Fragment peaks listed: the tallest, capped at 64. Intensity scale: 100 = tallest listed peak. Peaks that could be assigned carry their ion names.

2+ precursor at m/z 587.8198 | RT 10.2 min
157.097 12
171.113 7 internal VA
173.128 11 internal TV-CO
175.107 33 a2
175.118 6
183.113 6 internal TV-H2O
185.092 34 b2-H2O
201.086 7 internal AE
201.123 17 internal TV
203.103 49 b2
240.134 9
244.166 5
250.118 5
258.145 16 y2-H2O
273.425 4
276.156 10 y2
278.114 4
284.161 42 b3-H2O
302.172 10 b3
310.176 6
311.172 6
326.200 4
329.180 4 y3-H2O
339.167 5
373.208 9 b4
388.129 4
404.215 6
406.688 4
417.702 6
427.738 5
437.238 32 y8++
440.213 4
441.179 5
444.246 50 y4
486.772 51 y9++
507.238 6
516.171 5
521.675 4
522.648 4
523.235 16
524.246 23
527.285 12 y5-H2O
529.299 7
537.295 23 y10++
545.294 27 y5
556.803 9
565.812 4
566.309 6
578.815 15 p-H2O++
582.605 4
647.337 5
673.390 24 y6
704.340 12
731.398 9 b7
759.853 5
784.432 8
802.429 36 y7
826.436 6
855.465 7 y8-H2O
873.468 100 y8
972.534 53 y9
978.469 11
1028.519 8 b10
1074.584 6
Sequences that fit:
1) TTVAEKTPAEK (0.99)
Mods: none; Elemental formula: C50H87N13O19; Mass error: +0.8 ppm; Matched intensity: 75%; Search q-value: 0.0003

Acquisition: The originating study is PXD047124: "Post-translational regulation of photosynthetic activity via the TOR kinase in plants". The material is from Nicotiana benthamiana. Sample details: material: leaf. The proteins underwent trypsin digestion. Run on Q Exactive, fragmented with HCD.